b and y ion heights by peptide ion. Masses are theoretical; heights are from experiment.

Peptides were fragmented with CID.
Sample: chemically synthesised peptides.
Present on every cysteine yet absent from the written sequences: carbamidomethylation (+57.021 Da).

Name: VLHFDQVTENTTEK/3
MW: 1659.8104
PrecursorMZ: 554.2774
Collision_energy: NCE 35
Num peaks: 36
175.613 1 b3++
189.105 1 y3++
213.160 14 b2+
276.155 18 y2+
296.650 4 y5++
306.661 11 b5++
350.219 25 b3+
361.172 27 y6++
370.690 101 b6++
377.203 48 y3+
411.696 692 y7++
420.224 613 b7++
461.230 200 y8++
470.748 402 b8++
478.251 100 y4+
525.259 22 y9++
535.269 146 b9++
582.773 2 y10++
592.291 328 b10++
592.294 328 y5+
612.314 42 b5+
642.815 60 b11++
656.307 10 y11++
693.338 25 b12++
721.336 453 y6+
724.836 19 y12++
740.373 439 b6+
757.860 61 b13++
781.378 4 y13++
822.384 999 y7+
839.441 354 b7+
921.452 43 y8+
940.489 30 b8+
1049.511 1 y9+
1069.531 6 b9+
1183.574 1 b10+

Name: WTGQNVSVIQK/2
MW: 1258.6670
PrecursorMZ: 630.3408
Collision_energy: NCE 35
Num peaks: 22
275.171 103 y2+
288.134 191 b2+
337.216 1 y6++
345.156 21 b3+
388.255 273 y3+
394.237 4 y7++
458.267 9 y8++
473.214 82 b4+
487.324 157 y4+
537.301 61 y10++
574.356 802 y5+
587.257 49 b5+
673.424 183 y6+
686.326 143 b6+
773.358 21 b7+
787.467 309 y7+
872.426 80 b8+
915.526 73 y8+
972.547 999 y9+
985.510 73 b9+
1073.595 114 y10+
1113.569 84 b10+

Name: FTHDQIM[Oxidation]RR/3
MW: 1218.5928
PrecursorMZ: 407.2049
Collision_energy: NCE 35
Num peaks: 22
166.114 4 y2++
175.119 22 y1+
239.631 5 y3++
249.123 125 b2+
251.108 3 b4++
296.173 6 y4++
315.138 6 b5++
331.220 15 y2+
360.203 313 y5++
371.680 9 b6++
386.182 999 b3+
417.716 115 y6++
445.197 8 b7++
478.255 31 y3+
486.246 963 y7++
501.209 89 b4+
523.248 16 b8++
536.769 349 y8++
591.340 1 y4+
629.268 4 b5+
719.398 2 y5+
742.352 1 b6+

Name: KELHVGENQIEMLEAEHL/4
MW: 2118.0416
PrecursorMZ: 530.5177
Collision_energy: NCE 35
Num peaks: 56
170.101 1 b4+++
186.118 3 b3++
203.124 3 b5+++
222.131 1 b6+++
235.124 8 y4++
258.145 6 b2+
265.145 2 b7+++
269.161 58 y2+
299.645 16 y5++
303.159 4 b8+++
304.182 5 b5++
332.692 7 b6++
345.845 57 b9+++
356.187 112 y6++
371.229 17 b3+
383.540 204 b10+++
397.214 13 b7++
398.203 111 y3+
421.707 188 y7++
426.554 311 b11+++
454.235 27 b8++
469.241 275 y4+
470.234 327 b12+++
486.229 150 y8++
507.929 226 b13+++
508.288 589 b4+
518.265 333 b9++
542.771 41 y9++
550.943 139 b14+++
574.622 304 b15+++
574.807 304 b10++
583.614 12 y15+++
598.283 500 y5+
606.800 16 y10++
617.637 167 b16+++
621.309 13 y16+++
639.328 733 b11++
663.323 670 b17+++
663.822 670 y11++
664.323 199 y17+++
664.378 199 b6+
704.848 999 b12++
711.367 196 y6+
761.390 212 b13++
793.420 17 b7+
806.388 3 y14++
825.911 50 b14++
842.408 165 y7+
861.430 28 b15++
874.917 2 y15++
907.463 3 b8+
931.459 13 y16++
971.450 110 y8+
1035.522 1 b9+
1084.534 1 y9+
1148.606 1 b10+

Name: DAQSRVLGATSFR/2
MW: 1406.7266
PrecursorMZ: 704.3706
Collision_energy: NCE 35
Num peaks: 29
315.130 6 b3+
322.187 5 y2+
376.208 1 y7++
385.711 2 b7++
402.162 6 b4+
409.219 11 y3+
414.222 1 b8++
449.741 2 b9++
500.265 1 b10++
503.793 12 y9++
510.267 20 y4+
547.309 10 y10++
558.263 23 b5+
581.304 13 y5+
611.339 19 y11++
617.315 2 b12++
638.326 118 y6+
646.857 999 y12++
657.331 15 b6+
751.410 61 y7+
770.416 34 b7+
827.437 5 b8+
850.478 69 y8+
898.474 22 b9+
999.522 21 b10+
1086.554 23 b11+
1093.611 1 y10+
1221.670 1 y11+
1233.622 38 b12+

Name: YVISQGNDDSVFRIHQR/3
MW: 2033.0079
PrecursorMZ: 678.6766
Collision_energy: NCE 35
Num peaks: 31
263.139 134 b2+
277.164 1 y4++
303.178 6 y2+
355.214 4 y5++
376.223 54 b3+
428.749 3 y6++
440.236 5 y3+
463.255 14 b4+
478.283 12 y7++
521.799 35 y8++
579.312 34 y9++
591.314 317 b5+
636.826 19 y10++
648.335 18 b6+
693.847 30 y11++
709.422 3 y5+
722.358 326 y12++
741.355 4 b13++
762.378 3 b7+
786.387 127 y13++
829.903 663 y14++
856.490 4 y6+
866.426 4 b15++
886.445 999 y15++
930.455 11 b16++
935.980 17 y16++
955.558 1 y7+
992.432 5 b9+
1042.590 4 y8+
1079.464 1 b10+
1157.617 3 y9+

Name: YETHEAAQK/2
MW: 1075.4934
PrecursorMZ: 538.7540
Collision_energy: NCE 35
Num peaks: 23
209.126 8 y4++
266.114 35 b4++
275.171 75 y2+
293.113 328 b2+
330.635 41 b5++
342.177 144 y6++
346.208 72 y3+
366.153 64 b6++
392.701 999 y7++
394.161 96 b3+
401.672 100 b7++
417.246 241 y4+
457.222 165 y8++
465.701 129 b8++
531.220 280 b4+
546.288 226 y5+
660.262 189 b5+
683.347 422 y6+
731.299 116 b6+
784.395 685 y7+
802.337 144 b7+
913.437 61 y8+
930.395 389 b8+

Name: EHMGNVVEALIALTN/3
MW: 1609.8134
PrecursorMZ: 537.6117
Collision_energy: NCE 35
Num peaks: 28
228.089 4 b4++
234.108 7 y2+
267.109 10 b2+
285.110 4 b5++
334.645 89 b6++
347.193 29 y3+
384.179 999 b7++
398.149 16 b3+
418.230 64 y4+
448.700 345 b8++
455.171 64 b4+
484.219 716 b9++
531.314 133 y5+
540.761 86 b10++
569.214 29 b5+
597.303 558 b11++
632.821 450 b12++
644.398 97 y6+
668.282 239 b6+
689.363 43 b13++
715.435 61 y7+
739.887 27 b14++
767.350 169 b7+
844.477 165 y8+
896.393 30 b8+
943.546 14 y9+
967.430 43 b9+
1080.514 3 b10+

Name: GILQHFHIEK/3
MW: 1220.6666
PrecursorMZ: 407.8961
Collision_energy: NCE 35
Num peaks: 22
147.113 154 y1+
171.113 902 b2+
195.123 4 y3++
263.653 50 y4++
275.161 8 b5++
276.155 90 y2+
284.197 179 b3+
337.187 322 y5++
348.695 6 b6++
389.239 702 y3+
405.716 1 y6++
417.224 120 b7++
469.746 999 y7++
473.767 82 b8++
538.288 542 b9++
549.314 107 b5+
582.830 38 y9++
673.367 231 y5+
696.383 16 b6+
810.426 511 y6+
833.442 16 b7+
938.484 2 y7+

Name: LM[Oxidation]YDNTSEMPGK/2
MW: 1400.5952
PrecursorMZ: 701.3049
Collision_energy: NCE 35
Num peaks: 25
204.134 17 y2+
261.127 122 b2+
301.187 595 y3+
375.179 8 y7++
424.190 56 b3+
432.200 248 y8++
432.228 248 y4+
489.713 17 y9++
539.217 62 b4+
561.270 55 y5+
571.245 22 y10++
644.763 147 y11++
648.302 115 y6+
653.260 48 b5+
749.350 77 y7+
754.308 60 b6+
841.340 28 b7+
863.393 142 y8+
970.382 102 b8+
978.420 169 y9+
1101.423 422 b9+
1141.483 999 y10+
1198.475 14 b10+
1255.497 28 b11+
1288.518 4 y11+

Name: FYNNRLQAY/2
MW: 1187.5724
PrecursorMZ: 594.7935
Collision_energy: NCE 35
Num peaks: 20
182.081 128 y1+
253.118 358 y2+
311.139 114 b2+
348.167 15 b5++
381.177 83 y3+
404.709 14 b6++
425.182 29 b3+
468.738 213 b7++
494.261 86 y4+
504.257 999 b8++
521.259 45 y8++
539.225 19 b4+
650.362 41 y5+
695.326 205 b5+
764.405 80 y6+
808.410 319 b6+
878.448 413 y7+
936.469 724 b7+
1007.506 130 b8+
1041.511 14 y8+

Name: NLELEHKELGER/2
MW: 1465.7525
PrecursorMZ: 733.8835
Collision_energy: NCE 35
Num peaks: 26
228.134 102 b2+
304.162 49 y2+
357.177 295 b3+
361.183 186 y3+
366.206 5 y6++
434.735 159 y7++
470.261 116 b4+
474.267 655 y4+
499.257 43 y8++
555.799 409 y9++
582.306 51 b10++
599.304 132 b5+
603.310 738 y5+
620.320 604 y10++
646.828 61 b11++
676.862 293 y11++
736.362 6 b6+
864.457 272 b7+
868.464 999 y7+
993.500 165 b8+
997.506 590 y8+
1106.584 155 b9+
1110.590 401 y9+
1163.605 39 b10+
1239.633 238 y10+
1292.648 225 b11+

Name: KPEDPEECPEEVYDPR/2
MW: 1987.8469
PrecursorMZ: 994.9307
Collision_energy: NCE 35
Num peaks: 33
355.198 27 b3+
387.199 4 y3+
470.225 128 b4+
493.200 3 b8++
502.738 7 y8++
541.727 2 b9++
550.262 14 y4+
567.277 6 b5+
606.248 4 b10++
647.274 9 y10++
649.330 19 y5+
696.320 25 b6+
720.303 4 b12++
760.322 14 y12++
778.373 39 y6+
801.835 2 b13++
825.362 65 b7+
859.349 4 b14++
882.357 16 y14++
907.416 8 y7+
930.883 163 y15++
1004.468 35 y8+
1164.499 85 y9+
1211.489 19 b10+
1293.542 24 y10+
1340.531 26 b11+
1439.599 8 b12+
1519.637 299 y12+
1602.663 13 b13+
1634.664 28 y13+
1717.690 999 b14+
1763.707 37 y14+
1860.759 2 y15+

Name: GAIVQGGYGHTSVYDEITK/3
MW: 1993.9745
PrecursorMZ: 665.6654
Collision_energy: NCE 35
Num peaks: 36
242.150 137 b3+
248.160 15 y2+
341.218 158 b4+
361.245 8 y3+
384.692 1 y6++
469.277 118 b5+
477.743 7 y8++
490.287 27 y4+
521.259 37 b11++
526.298 38 b6+
528.266 5 y9++
564.775 61 b12++
596.796 39 y10++
605.314 130 y5+
614.309 67 b13++
625.307 79 y11++
695.841 18 b14++
706.838 56 y12++
735.349 86 y13++
746.383 34 b8+
763.860 999 y14++
768.377 111 y6+
803.405 30 b9+
817.876 29 b16++
827.889 841 y15++
867.446 91 y7+
874.418 31 b17++
877.423 682 y16++
924.942 38 b18++
933.965 104 y17++
954.478 29 y8+
969.484 10 y18++
1041.511 3 b11+
1055.526 13 y9+
1192.584 4 y10+
1227.612 3 b13+